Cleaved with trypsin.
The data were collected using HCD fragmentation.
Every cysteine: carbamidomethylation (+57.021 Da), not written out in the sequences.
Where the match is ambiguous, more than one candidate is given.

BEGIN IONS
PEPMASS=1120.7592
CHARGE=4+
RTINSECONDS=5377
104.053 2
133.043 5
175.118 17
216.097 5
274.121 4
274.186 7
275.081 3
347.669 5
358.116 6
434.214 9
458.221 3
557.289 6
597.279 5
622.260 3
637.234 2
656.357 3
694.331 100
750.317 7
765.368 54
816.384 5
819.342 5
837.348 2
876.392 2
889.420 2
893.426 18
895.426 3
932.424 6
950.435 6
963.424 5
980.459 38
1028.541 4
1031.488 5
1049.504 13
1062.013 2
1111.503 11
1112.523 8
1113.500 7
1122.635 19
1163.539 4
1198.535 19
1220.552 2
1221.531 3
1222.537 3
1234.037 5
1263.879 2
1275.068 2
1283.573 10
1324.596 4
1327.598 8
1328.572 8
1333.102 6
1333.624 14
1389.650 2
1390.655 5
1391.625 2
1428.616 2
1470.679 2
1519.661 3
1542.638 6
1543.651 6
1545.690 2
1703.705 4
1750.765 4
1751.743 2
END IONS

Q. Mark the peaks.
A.
imm(M)	104.053
imm(C(cam))	133.043
y(1)	175.118
internal-QS	216.097
b(2)	274.121
y(2)	274.186
internal-CGG	275.081
y(5)++	347.669
y(3)	434.214
internal-KEAE	458.221
y(4)	597.279
b(6)	622.260
y(5)	694.331
b(7)	750.317
y(6)	765.368
b(8)-H2O	819.342
b(8)	837.348
y(7)-NH3	876.392
y(7)	893.426
b(9)-H2O	932.424
b(9)	950.435
y(8)-NH3	963.424
y(8)	980.459
b(10)-H2O	1031.488
b(10)	1049.504
y(9)	1111.503
b(11)	1163.539
y(10)	1198.535
b(12)	1220.552
b(22)++	1234.037
b(23)-NH3++	1275.068
b(23)++	1283.573
b(24)-NH3++	1324.596
y(11)	1327.598
b(24)++	1333.102
b(25)++	1389.650
y(12)	1428.616
y(14)	1542.638
y(14) isotope	1543.651
b(16)	1750.765

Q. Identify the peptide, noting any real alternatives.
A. LCGSGFQSIVNGCQEICVKEAEVVLCGGTESMSQAPYCVR
Probability: 99%
Alternative assignments: none